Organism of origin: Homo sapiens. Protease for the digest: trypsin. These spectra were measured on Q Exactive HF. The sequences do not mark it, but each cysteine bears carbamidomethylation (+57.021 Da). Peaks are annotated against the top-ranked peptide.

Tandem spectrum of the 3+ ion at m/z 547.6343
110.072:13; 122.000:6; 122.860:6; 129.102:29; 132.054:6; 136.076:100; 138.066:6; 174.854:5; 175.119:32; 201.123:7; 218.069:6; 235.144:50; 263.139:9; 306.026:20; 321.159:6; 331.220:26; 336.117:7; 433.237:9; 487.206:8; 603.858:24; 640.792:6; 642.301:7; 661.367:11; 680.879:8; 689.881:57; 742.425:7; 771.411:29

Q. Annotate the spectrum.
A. 175.119: y1 +R; 331.220: y2 +R; 742.425: y6; 603.858: y10(2+); 689.881: y12(2+) +GD; 771.411: y13(2+) +Y; 263.139: b2 +VY; 680.879: y12-H2O(2+); 235.144: a2; 336.117: int YGD; 110.072: immonium H; 136.076: immonium Y

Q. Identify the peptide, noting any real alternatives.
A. {"VYGDIIHTPAKDRR": 0.99}

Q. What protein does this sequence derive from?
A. Succinate-semialdehyde dehydrogenase, mitochondrial (ALDH5A1, P51649), residues 174 to 187.

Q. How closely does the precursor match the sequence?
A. Computed m/z 547.6338, giving +1.0 ppm error.

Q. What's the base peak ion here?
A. The ion observed at m/z 136.076 is immonium Y. It represents the immonium ion of tyrosine.